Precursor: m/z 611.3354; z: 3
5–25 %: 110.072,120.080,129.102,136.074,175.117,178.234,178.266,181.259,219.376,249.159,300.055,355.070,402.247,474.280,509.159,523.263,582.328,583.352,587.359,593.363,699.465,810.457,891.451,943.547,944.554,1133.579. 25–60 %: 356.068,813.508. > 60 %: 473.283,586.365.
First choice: EKIDEYLQNIIAQVR
Confidence: firm, 99%
Other possibilities: none
Calculated monoisotopic mass: 1830.9840 Da | Error: +0.2 ppm | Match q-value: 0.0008 | Measured neutral mass: 1830.984 Da | Order not shown by the fragments: E1-L7, Q13-V14
Annotated peaks: Imm-Y (136.074) | y_1 (175.117) | y_3 (402.247) | y_4 (473.283) | y_5 (586.365) | y_6 (699.465) | y_7 (813.508) | b_7 (891.451)

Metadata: The protease used was trypsin. Fragmentation = HCD.